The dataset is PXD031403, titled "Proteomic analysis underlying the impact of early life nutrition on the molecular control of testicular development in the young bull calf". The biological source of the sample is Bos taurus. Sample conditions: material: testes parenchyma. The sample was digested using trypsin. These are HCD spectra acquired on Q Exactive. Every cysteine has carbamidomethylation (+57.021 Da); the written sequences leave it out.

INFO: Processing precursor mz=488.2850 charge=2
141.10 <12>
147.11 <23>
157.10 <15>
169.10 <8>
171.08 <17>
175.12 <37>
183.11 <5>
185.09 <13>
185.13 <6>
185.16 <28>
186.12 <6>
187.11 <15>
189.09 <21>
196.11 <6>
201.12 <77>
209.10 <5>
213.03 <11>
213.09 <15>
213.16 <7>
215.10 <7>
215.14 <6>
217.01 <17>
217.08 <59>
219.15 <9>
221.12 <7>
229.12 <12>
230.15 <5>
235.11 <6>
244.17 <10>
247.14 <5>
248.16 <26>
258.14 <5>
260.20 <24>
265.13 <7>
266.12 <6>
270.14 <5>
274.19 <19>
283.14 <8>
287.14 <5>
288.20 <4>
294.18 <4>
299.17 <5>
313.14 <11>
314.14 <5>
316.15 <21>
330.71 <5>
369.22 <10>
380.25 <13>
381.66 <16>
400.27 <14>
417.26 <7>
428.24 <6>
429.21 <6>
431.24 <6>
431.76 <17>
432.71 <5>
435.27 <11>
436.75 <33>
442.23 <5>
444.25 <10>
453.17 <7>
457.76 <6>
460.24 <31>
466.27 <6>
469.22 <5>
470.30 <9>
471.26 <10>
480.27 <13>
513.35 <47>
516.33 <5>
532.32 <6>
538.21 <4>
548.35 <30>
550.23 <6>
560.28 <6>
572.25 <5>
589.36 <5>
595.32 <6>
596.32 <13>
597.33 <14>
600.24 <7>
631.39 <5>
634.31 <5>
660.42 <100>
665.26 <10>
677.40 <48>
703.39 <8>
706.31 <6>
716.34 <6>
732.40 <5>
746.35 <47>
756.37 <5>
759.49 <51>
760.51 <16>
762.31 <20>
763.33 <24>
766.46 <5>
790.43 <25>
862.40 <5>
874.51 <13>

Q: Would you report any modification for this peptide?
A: No modifications to list.

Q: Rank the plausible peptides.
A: TDVFIRPK
Probability: 0.99
Lower-ranked matches: n/a

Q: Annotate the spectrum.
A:
* 660.42 = y5
* 217.08 = b2
* 759.49 = y6
* 513.35 = y4
* 147.11 = y1
* 189.09 = a2
* 316.15 = b3
* 400.27 = y3
* 380.25 = y6^2+
* 874.51 = y7
* 244.17 = y2
* 417.26 = FIR internal
* 330.71 = y5^2+
* 732.40 = b6
* 516.33 = VFIR internal

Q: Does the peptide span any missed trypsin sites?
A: Zero.

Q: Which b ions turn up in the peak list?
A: b2, b3 and b6.